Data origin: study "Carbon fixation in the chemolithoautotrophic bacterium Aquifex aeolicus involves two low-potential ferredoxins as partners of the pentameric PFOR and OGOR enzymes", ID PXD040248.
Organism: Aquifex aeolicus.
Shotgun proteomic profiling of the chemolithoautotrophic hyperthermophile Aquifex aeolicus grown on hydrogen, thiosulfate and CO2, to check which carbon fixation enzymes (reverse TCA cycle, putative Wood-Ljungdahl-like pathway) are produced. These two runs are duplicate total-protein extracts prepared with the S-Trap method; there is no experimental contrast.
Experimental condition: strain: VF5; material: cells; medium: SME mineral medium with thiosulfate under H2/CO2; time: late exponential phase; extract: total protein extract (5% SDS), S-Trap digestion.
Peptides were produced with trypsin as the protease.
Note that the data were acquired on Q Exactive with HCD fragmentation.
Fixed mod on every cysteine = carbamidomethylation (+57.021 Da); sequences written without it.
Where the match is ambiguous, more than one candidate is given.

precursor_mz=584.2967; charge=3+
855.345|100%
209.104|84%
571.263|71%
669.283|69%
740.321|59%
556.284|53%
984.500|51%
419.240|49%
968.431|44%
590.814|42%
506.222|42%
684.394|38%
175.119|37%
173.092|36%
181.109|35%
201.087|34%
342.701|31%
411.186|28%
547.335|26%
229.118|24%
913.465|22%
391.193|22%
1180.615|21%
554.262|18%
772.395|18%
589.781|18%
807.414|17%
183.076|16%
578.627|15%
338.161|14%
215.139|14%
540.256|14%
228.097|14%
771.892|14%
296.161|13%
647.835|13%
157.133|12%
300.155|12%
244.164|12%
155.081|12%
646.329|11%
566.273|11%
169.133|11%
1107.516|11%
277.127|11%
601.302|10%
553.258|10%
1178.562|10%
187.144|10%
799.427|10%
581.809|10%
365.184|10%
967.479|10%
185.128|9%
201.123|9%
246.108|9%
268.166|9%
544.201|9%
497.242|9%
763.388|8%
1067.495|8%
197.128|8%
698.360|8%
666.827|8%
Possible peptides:
#1 HAFTNPVANDHKPFR [confident]
Mods: none | Molecular formula: C79H115N25O21 | Intensity explained: 47% | Bond coverage: 12 of 14 | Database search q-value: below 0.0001 | From protein: Porin (aq_1862, O67714) | Position in protein: 152-166 | Protein's organism: Aquifex aeolicus
Labelled peaks:
209.104 b_2
571.263 b_5
984.500 y_8
419.240 y_3
590.814 y_10^2
684.394 y_5
175.119 y_1
181.109 a_2
342.701 y_5^2
547.335 y_4
913.465 y_7
1180.615 y_10
772.395 y_13^2 M+1
807.414 y_14^2
578.627 prec-17^3
338.161 b_3-18
771.892 y_13^2
647.835 y_11^2
169.133 internal PV-28
277.127 b_5-18^2
799.427 y_6
581.809 y_10-18^2
967.479 y_8-17
268.166 internal PVA
763.388 y_13-17^2
1067.495 b_10
197.128 internal PV
698.360 y_12^2
666.827 b_12^2